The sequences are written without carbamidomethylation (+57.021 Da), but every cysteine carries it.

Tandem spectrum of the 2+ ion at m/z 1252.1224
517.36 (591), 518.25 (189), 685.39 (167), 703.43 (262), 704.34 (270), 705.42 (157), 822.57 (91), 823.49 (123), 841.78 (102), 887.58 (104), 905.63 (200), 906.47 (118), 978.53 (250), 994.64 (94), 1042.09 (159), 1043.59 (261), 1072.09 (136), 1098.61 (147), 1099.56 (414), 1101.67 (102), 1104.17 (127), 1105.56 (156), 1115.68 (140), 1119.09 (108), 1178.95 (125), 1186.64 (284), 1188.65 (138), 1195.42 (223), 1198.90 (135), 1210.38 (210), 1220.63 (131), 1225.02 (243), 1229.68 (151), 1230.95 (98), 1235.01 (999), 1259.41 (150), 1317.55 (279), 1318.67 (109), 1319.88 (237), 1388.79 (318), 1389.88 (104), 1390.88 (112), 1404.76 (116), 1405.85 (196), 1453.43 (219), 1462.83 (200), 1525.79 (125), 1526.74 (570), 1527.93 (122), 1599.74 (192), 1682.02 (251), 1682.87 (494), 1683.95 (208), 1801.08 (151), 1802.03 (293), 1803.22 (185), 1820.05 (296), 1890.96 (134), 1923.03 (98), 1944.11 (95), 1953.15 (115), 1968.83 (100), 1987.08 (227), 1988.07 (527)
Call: AVQTLTAHGVHAAFGHSDADAGITR - 0.90
Modifications: none
Chemical formula: C107H167N35O35
Theoretical neutral mass: 2502.2364 Da
Explained intensity: 35%
Bond coverage: 9 of 24
Order not shown by the fragments: A1-A7, G9-V10, A13-F14, G15-H16, S17-D18, A19-D20, A21-R25
Annotated peaks: [(517.36, "y5"), (518.25, "y5 13C"), (685.39, "b7"), (703.43, "y7"), (822.57, "b8"), (841.78, "y17^2"), (905.63, "y9"), (906.47, "y9 13C"), (978.53, "b10"), (1098.61, "b11-NH3"), (1099.56, "y11"), (1115.68, "b11"), (1186.64, "b12"), (1229.68, "y12-NH3 or a13"), (1317.55, "y13"), (1318.67, "y13 13C"), (1388.79, "y14"), (1389.88, "y14 13C"), (1404.76, "b14"), (1525.79, "y15"), (1682.02, "y17"), (1987.08, "b20")]

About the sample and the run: Sample organism: Cutibacterium granulosum DSM 20700. The digestion used trypsin. For these measurements the instrument was Orbitrap Fusion Lumos and fragmentation was done by CID. Fragments were measured at unit resolution, so match them within 0.5 m/z.